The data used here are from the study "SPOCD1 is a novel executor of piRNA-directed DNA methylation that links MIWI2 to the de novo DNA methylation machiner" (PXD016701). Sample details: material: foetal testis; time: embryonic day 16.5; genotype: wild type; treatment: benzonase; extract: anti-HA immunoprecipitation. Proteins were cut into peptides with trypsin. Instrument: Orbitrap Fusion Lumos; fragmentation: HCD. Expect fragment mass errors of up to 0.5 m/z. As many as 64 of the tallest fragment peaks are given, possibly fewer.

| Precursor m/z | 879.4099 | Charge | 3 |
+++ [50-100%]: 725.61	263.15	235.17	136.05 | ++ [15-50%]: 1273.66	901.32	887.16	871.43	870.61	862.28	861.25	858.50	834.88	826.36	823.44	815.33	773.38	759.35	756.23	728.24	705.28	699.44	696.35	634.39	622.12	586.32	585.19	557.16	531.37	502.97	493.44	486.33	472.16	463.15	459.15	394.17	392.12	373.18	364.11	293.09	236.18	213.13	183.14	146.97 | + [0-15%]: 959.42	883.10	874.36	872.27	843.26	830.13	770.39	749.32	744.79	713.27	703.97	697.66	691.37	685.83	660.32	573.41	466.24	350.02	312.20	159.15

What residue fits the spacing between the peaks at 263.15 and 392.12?
The separation is 128.97, consistent with glutamate (E) at residue mass 129.04.

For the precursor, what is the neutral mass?
2635.208 Da = 3 × (m/z − 1.00728).

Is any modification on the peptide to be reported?
Yep: oxidation on M8 and carbamidomethylation on C21.

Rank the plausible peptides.
VYEAPDVM(+15.99)NLSQWSLQHEVSC(+57.02)K (99%)

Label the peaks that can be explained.
235.17 a2 | 725.61 y18 3+ | 263.15 b2 | 136.05 immonium Y | 392.12 b3 | 394.17 y3 | 759.35 y6 | 146.97 y1 | 622.12 y5 | 364.11 a3 | 493.44 y4 | 858.50 y14 2+ | 463.15 b4 | 1273.66 y10 | 749.32 y19 3+ | 744.79 y12 2+ | 159.15 immonium W

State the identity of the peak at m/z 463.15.
m/z 463.15 corresponds to b4, i.e. the first 4 residues (VYEA), charge 1+.

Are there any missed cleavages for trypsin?
No missed cleavages.

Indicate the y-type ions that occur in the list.
y1, y3, y4, y5, y6, y10, y12, y14, y18 and y19.